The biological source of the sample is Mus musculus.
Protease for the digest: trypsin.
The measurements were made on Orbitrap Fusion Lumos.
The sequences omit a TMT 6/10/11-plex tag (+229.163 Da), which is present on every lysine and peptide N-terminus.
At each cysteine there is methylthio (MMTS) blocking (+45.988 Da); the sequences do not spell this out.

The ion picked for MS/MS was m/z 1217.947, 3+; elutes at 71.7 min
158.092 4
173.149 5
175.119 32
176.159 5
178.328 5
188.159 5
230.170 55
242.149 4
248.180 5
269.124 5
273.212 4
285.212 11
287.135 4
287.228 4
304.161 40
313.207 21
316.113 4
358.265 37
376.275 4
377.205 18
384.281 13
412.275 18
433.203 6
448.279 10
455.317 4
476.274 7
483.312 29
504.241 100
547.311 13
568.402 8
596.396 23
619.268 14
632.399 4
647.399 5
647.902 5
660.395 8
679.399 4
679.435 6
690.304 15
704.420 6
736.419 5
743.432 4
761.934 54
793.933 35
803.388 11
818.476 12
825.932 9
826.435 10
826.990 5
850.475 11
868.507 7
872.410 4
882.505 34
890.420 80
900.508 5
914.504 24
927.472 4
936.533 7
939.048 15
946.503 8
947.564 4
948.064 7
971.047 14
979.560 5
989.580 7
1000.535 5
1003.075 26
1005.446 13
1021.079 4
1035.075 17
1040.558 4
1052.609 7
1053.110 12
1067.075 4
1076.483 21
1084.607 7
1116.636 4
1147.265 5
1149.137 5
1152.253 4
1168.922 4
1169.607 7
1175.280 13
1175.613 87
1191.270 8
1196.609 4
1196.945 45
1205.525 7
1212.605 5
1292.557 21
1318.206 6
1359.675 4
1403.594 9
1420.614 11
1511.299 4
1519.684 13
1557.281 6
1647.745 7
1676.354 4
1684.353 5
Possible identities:
#1 M(+15.99)VALM(+15.99)QEKNDLQLQVQSEADSLADAEER 0.99
Elemental formula: C146[13C]8H257N39[15N]2O56S2
Calculated monoisotopic mass: 3650.8173 Da
Intensity explained: 48%
Source protein: Myosin-1 (Myh1, Q5SX40)
Residues: 884-911
Protein's organism: Mus musculus
Stretches of unproven order: M5-D10, L11-Q12
Annotated peaks: 504.241 y4 | 890.420 y8 | 230.170 tag ion | 304.161 y2 | 175.119 y1 | 483.312 b3-CH4SO | 596.396 b4-CH4SO | 1076.483 y10 | 1292.557 y12 | 377.205 b1 | 412.275 b2-CH4SO | 690.304 y6 | 619.268 y5 | 547.311 b3 | 1519.684 y14 | 1005.446 y9 | 1420.614 y13 | 803.388 y7 | 448.279 a2 | 826.435 b10(2+) M+1 | 1403.594 y13-NH3 | 825.932 b10(2+) | 660.395 b4 | 946.503 b12(2+) | 476.274 b2 | 1205.525 y11 | 1647.745 y15 | 433.203 y3 | 1000.535 b7-CH4SO | 1196.609 prec-CH4SO(3+) | 158.092 y1-NH3 | 743.432 b5-CH4SO | 1067.075 b14(2+) | 287.135 y2-NH3 | 632.399 a4 | 316.113 int(EAD) | 872.410 y8-H2O